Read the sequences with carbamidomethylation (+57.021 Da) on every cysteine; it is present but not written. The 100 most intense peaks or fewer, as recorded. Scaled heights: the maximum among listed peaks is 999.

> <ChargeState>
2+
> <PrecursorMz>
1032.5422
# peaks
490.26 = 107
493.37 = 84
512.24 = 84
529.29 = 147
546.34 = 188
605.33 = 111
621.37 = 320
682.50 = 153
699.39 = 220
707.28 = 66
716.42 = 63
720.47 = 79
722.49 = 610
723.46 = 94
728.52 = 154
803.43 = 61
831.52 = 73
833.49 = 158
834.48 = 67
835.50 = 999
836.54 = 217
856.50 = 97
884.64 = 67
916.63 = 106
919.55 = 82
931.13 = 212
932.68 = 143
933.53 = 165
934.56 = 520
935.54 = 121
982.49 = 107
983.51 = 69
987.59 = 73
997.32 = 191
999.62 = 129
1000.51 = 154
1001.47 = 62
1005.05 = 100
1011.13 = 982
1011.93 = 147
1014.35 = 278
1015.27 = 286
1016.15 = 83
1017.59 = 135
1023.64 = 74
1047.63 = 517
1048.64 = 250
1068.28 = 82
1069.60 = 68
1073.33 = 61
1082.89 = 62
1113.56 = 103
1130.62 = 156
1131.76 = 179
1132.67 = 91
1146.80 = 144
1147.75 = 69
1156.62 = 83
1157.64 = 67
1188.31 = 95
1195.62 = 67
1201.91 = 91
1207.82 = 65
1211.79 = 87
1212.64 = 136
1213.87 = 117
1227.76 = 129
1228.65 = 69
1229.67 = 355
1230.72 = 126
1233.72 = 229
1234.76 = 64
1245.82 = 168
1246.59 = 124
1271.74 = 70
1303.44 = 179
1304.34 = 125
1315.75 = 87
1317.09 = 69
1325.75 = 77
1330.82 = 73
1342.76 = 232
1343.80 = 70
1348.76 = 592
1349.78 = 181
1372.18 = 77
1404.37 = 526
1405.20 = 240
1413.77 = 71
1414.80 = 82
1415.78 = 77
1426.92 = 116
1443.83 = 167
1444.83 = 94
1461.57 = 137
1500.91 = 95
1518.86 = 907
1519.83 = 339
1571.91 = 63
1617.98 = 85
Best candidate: FANNVGIDSVLVLTGANTMK
Estimated probability: 99%
Other possibilities: none in contention
Modified residues: none | Mass error: -1.1 ppm | Explained intensity: 54% | Bonds covered: 12 of 19 | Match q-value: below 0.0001 | Source protein: Phosphoglycolate phosphatase (CGI_10000993, K1PLM9) | Position in protein: 300-319 | Precursor neutral mass: 2063.070 Da | Order not fixed by the main ion series: F1-N4, G6-I7, N17-K20
Fragment annotation: 493.37 y4, 529.29 b5-NH3, 546.34 b5, 621.37 y6, 699.39 b7-NH3, 716.42 b7, 722.49 y7, 723.46 y7 M+1, 803.43 a8, 831.52 b8, 835.50 y8, 836.54 y8 M+1, 934.56 y9, 935.54 y9 M+1, 999.62 b10-H2O, 1000.51 b10-NH3, 1001.47 b10-NH3 M+1, 1017.59 b10, 1023.64 prec-H2O++, 1047.63 y10, 1048.64 y10 M+1, 1113.56 b11-NH3, 1130.62 b11, 1146.80 y11, 1147.75 y11 M+1, 1212.64 b12-NH3, 1229.67 b12, 1230.72 b12 M+1, 1233.72 y12, 1234.76 y12 M+1, 1325.75 b13-NH3, 1330.82 y13-H2O, 1342.76 b13, 1343.80 b13 M+1, 1348.76 y13, 1349.78 y13 M+1, 1443.83 b14, 1500.91 b15, 1518.86 y15, 1519.83 y15 M+1, 1571.91 b16, 1617.98 y16

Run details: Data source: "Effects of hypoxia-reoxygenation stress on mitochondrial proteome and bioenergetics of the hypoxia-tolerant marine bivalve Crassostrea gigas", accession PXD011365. This sample is of Magallana gigas origin. Proteolysis: trypsin. Fragment tolerance: 0.5 m/z.